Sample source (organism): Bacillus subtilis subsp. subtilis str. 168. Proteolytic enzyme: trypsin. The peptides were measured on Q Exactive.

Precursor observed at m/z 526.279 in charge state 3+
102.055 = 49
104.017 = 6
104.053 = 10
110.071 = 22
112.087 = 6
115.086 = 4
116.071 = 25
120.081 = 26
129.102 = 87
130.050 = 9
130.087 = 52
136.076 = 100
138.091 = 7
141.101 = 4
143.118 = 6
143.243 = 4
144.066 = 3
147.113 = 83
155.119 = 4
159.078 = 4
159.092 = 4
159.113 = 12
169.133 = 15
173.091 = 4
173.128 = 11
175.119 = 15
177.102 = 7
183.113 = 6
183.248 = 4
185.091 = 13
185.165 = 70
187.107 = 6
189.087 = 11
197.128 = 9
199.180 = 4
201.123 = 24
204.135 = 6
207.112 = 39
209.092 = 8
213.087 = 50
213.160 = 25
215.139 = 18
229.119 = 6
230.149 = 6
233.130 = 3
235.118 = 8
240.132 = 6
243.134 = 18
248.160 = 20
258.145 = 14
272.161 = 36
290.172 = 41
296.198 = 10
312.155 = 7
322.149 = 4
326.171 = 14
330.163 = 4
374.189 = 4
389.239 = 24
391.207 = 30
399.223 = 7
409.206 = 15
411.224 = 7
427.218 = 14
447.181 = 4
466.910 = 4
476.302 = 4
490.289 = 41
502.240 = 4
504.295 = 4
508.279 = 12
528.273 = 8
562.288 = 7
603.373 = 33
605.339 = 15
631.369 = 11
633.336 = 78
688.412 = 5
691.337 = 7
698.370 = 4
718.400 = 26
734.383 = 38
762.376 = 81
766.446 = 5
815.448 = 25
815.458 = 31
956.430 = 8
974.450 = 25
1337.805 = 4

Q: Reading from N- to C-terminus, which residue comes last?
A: Lysine, written K.

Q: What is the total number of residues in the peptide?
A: Its length is 13 residues.

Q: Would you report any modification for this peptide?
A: Yes, namely methylation on E12.

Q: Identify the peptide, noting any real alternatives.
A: AYRLEEPDLTVE(me)K
How sure: highly likely, 90%
Close rivals: -

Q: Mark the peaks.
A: imm(E) at 102.055 | imm(R-NH3) at 112.087 | y1-H2O+ at 129.102 | y1-NH3+ at 130.087 | imm(Y) at 136.076 | y1+ at 147.113 | internal TV-CO at 173.128 | internal TV-H2O at 183.113 | internal PD-CO at 185.091 | internal LT-H2O at 197.128 | internal TV at 201.123 | a2+ at 207.112 | internal PD at 213.087 | internal LT at 215.139 | internal DL at 229.119 | internal LE at 243.134 | y2-H2O+ at 272.161 | y2+ at 290.172 | internal PDL at 326.171 | b3-NH3+ at 374.189 | y3+ at 389.239 | b3+ at 391.207 | y7-H2O++ at 399.223 | internal PDLT at 427.218 | y4+ at 490.289 | b4+ at 504.295 | y9-H2O++ at 528.273 | y5+ at 603.373 | a5+ at 605.339 | b5+ at 633.336 | y6+ at 718.400 | a6+ at 734.383 | b6+ at 762.376 | y7+ at 815.448 | b8-H2O+ at 956.430 | b8+ at 974.450

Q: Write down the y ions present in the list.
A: y1, y2, y3, y4, y5, y6 and y7.

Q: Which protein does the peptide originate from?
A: Phosphoenolpyruvate-protein phosphotransferase (ptsI, P08838), residues 18 to 30.

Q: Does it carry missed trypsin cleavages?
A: Cleavage was missed after R3, for a total of 1.